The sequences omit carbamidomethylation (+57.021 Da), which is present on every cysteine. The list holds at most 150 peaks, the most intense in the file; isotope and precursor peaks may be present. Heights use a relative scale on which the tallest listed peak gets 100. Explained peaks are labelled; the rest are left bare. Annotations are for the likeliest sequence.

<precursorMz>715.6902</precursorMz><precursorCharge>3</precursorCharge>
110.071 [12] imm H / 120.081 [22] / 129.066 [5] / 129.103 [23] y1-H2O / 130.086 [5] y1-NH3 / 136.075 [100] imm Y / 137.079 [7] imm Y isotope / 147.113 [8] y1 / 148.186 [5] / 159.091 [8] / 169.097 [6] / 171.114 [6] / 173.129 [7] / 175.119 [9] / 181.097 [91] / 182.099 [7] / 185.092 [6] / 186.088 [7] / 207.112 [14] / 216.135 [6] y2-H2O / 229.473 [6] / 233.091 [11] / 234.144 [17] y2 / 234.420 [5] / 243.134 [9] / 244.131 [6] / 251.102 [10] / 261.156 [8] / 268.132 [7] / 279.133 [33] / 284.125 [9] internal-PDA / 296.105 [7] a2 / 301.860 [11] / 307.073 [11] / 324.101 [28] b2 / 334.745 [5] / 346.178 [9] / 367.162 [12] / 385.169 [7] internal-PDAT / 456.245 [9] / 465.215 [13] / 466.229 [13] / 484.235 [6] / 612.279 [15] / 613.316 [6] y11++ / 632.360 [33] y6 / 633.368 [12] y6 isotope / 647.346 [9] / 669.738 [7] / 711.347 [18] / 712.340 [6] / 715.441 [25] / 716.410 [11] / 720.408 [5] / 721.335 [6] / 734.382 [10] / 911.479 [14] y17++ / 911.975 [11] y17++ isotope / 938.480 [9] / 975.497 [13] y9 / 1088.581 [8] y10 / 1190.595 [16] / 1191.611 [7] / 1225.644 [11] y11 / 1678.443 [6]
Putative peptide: YCPDATVLHIDIDPTSISK
How sure: 0.90
Monoisotopic mass: 2144.0460 Da | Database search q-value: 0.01 | Precursor neutral mass: 2144.049 Da

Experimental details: The digestion used trypsin. The mass spectrometer used was Q Exactive, with HCD as the fragmentation method.